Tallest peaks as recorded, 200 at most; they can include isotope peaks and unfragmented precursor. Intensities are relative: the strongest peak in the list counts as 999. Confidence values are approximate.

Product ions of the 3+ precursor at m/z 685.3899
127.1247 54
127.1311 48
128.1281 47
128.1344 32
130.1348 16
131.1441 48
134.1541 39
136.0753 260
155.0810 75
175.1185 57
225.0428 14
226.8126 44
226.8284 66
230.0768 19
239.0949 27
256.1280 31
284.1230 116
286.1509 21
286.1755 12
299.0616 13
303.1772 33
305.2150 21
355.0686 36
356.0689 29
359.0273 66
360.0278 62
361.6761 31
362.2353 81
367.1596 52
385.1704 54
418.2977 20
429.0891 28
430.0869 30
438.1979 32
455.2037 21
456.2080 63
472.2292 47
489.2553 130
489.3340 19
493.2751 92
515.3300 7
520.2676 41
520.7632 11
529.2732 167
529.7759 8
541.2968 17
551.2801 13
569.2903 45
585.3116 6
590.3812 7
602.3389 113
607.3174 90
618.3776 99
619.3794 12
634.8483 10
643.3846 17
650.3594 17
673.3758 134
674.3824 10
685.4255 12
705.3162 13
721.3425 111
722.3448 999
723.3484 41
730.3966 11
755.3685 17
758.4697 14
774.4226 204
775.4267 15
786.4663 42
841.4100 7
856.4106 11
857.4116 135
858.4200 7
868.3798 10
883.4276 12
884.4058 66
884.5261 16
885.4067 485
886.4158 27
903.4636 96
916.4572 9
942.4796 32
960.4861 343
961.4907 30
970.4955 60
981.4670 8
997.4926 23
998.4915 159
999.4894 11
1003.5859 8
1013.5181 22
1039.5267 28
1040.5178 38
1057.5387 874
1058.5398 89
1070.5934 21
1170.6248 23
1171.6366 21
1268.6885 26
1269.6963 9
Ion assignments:
175.12  y1 +R
515.33  y4 +NIL
643.38  y5 +Q
884.53  y7 +QL
1070.59  y9 +GE
1268.69  y11 +PT
634.85  y11++
418.30  b1 +[TMTpro]-L
489.33  b2 +A
618.38  b3 +E
786.47  b5 +PA
1170.62  b9
590.38  a3
758.47  a5
305.22  cleaved tag
127.12  reporter ion
127.13  reporter ion
128.13  reporter ion
128.13  reporter ion
130.13  reporter ion
131.14  reporter ion
134.15  reporter ion
619.38  b3 isotope
1171.64  b9 isotope
1269.70  y11 isotope
Sequence: [TMTpro]-LAEPAPTGEQLQNILR
Confidence in the match: very likely
Mods: a TMTpro tag on the N-terminus
Calculated mass: 2053.1492 Da
Error: -0.7 ppm
Bond coverage: 9 of 15
Precursor neutral mass: 2053.148 Da
Order not shown by the fragments: P4-A5, P6-T7, G8-E9, Q10-L11, N13-L15
Likely also present: [TMTpro]-GMNDYLPGETAIWQR [z=3] - y2 303.18, y3 489.26, b2 493.28, y4 602.34, b3 607.32, y5 673.38, b4 722.34, y6 774.42, b5 885.41, y7 903.46, y8 960.49, b6 998.49, y9 1057.54

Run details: Proteolytic enzyme: trypsin. Instrument for these spectra: Orbitrap Fusion Lumos.